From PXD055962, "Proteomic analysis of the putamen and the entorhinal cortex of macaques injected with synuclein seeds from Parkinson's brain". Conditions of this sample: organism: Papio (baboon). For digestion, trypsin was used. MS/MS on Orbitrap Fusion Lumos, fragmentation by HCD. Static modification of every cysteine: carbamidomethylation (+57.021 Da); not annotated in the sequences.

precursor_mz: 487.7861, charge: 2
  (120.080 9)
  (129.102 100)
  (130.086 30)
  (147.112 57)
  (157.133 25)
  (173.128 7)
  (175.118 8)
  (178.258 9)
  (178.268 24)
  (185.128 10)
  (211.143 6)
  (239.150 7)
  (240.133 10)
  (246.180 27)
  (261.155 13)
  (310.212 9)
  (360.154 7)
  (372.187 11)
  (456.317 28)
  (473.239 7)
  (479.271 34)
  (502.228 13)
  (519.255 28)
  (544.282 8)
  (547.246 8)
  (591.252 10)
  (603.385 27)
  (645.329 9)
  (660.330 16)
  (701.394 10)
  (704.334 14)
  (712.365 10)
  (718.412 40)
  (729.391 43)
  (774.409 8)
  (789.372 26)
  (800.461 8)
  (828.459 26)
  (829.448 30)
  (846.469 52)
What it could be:
* KQDFPLVK 99%
Modified residues: none
Formula: C46H75N11O12
Theoretical neutral mass: 973.5597 Da
Precursor mass error: -2.1 ppm
Share of listed intensity explained: 76%
Backbone bonds with an ion: 6 of 7
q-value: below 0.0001
Peak annotations:
* 147.112 = y(1)
* 246.180 = y(2)
* 456.317 = y(4)
* 603.385 = y(5)
* 718.412 = y(6)
* 846.469 = y(7)
* 372.187 = b(3)
* 519.255 = b(4)
* 729.391 = b(6)
* 828.459 = b(7)
* 129.102 = y(1)-H2O
* 130.086 = y(1)-NH3
* 829.448 = y(7)-NH3
* 239.150 = b(2)-H2O
* 240.133 = b(2)-NH3
* 502.228 = b(4)-NH3
* 712.365 = b(6)-NH3
* 701.394 = a(6)
* 800.461 = a(7)
* 479.271 = precursor-NH3++
* 211.143 = internal PL
* 310.212 = internal PLV
* 360.154 = internal DFP
* 473.239 = internal DFPL
* 120.080 = imm. F